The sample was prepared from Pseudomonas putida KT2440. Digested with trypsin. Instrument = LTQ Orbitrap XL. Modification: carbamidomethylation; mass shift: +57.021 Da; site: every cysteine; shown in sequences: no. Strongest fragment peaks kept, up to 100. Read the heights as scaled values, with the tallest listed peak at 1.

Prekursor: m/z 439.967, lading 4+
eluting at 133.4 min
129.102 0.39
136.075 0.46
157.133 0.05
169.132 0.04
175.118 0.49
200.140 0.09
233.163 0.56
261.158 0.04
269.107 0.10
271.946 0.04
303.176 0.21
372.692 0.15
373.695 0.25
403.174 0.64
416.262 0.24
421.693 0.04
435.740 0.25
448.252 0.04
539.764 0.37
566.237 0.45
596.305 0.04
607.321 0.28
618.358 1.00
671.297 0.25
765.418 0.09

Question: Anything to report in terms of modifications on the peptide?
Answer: Modifications to report: none.

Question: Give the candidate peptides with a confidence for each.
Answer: RMDYLERDFDIQR [99%]

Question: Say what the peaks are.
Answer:
y_1	175.12
y_2	303.18
y_3	416.26
y_8^2	539.76
y_9^2	596.31
b_3	403.17
b_4	566.24
b_10^2	671.30
imm. Y	136.08

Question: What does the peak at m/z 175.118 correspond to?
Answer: The annotation at m/z 175.118 is y_1, which stands for the last residue (R), charge 1+.

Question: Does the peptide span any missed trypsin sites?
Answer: It contains 2, located after R1 and R7.

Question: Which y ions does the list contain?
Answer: y1, y2, y3, y8 and y9.

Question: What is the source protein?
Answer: ABM domain-containing protein (PP_4662, Q88E06), residues 81 to 93.